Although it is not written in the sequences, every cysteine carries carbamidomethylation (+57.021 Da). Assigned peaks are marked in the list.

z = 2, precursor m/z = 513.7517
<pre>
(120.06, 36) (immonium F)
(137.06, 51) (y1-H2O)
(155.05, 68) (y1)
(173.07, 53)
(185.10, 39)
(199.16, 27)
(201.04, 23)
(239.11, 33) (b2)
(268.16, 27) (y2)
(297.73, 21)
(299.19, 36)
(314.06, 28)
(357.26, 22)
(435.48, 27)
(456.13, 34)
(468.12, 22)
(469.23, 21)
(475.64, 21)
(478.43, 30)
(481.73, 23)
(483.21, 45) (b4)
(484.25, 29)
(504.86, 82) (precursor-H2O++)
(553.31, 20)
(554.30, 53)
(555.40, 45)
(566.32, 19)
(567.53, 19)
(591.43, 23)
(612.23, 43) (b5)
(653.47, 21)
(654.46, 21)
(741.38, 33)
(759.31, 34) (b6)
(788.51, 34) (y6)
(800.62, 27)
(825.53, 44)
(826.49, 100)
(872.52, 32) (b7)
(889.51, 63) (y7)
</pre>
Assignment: HTDEEFLK[+8.0142], firm, 99%
Modified residues: a heavy SILAC label on K8; Chemical formula: C39[13C]6H67N9[15N]2O16; Monoisotopic mass: 1025.4909 Da; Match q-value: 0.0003; Protein: Integrin-linked kinase-associated serine/threonine phosphatase 2C (ILKAP, Q9H0C8); Location: 197-204; Neutral mass: 1025.489 Da

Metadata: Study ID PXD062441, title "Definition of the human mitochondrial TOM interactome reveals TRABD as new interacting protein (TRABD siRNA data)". The sample comes from Homo sapiens. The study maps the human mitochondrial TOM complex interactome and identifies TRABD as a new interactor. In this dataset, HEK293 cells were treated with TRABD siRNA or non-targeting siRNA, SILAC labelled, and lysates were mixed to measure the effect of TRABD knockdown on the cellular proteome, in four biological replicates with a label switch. Conditions of this sample: strain: HEK293 Flp-In T-REx; material: whole cell lysate; medium: SILAC DMEM high glucose with 10% dialyzed FBS; time: 72 h after siRNA transfection; silac mix: TRABD siRNA versus non-targeting siRNA. Protease used: trypsin. Which instrument and fragmentation? Orbitrap Ascend and HCD. Fragments were measured at unit resolution, so match them within 0.5 m/z.